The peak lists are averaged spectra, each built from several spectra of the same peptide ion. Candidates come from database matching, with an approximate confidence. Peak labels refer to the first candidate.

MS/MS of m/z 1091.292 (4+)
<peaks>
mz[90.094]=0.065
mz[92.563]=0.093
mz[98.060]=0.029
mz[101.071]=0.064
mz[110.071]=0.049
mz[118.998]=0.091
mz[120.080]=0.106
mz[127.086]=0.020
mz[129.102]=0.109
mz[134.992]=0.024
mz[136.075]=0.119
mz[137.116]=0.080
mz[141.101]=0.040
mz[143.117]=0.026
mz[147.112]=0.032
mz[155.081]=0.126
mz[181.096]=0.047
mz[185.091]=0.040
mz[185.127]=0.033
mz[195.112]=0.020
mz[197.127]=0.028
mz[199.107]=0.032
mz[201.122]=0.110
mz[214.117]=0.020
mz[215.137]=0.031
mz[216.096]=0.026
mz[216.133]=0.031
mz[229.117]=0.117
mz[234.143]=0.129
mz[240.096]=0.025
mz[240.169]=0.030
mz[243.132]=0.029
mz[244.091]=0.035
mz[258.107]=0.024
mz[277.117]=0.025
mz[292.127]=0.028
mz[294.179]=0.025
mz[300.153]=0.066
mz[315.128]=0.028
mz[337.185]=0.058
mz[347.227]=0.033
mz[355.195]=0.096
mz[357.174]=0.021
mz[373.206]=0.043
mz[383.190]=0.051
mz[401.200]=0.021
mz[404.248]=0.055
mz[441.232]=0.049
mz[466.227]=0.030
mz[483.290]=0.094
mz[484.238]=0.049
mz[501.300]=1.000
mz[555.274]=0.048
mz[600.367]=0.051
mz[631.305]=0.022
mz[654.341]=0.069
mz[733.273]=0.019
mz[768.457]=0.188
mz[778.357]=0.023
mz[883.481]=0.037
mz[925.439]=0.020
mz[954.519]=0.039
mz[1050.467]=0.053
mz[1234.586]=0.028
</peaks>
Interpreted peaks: 147.112 [y1], 234.143 [y2], 347.227 [y3], 404.248 [y4], 501.300 [y5], 600.367 [y6], 768.457 [y8], 883.481 [y9], 954.519 [y10], 229.117 [b2], 300.153 [b3], 401.200 [b4], 778.357 [b7], 1050.467 [b10], 1234.586 [b12], 129.102 [y1-H2O], 216.133 [y2-H2O], 483.290 [y5-H2O], 383.190 [b4-H2O], 484.238 [b5-H2O], 631.305 [b6-H2O], 201.122 [a2], 373.206 [a4], 127.086 [internal PG-CO], 155.081 [internal PG], 181.096 [internal PT-H2O], 185.127 [internal LA], 197.127 [internal VP], 199.107 [internal PT], 214.117 [internal NV], 215.137 [internal TL], 216.096 [internal SQ], 240.096 [internal QE-H2O], 243.132 [internal LE], 244.091 [internal EN], 258.107 [internal QE], 277.117 [internal FE], 292.127 [internal YQ], 315.128 [internal QAD], 355.195 [internal PGLS], 357.174 [internal LEN], 441.232 [internal PTLE], 555.274 [internal PTLEN], 654.341 [internal PTLENV], 101.071 [imm Q], 120.080 [imm F], 136.075 [imm Y]
Match: DLATTFESQGLAPTLENVCSVLAVAQQESNYQADPAVPGLSK, 0.90
Calculated monoisotopic mass: 4361.1373 Da
Explained intensity: 83%
Protein match: Uncharacterized protein YaiW (yaiW, P77562)
Species: Escherichia coli

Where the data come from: Sample species: Escherichia coli. The data were collected using HCD fragmentation.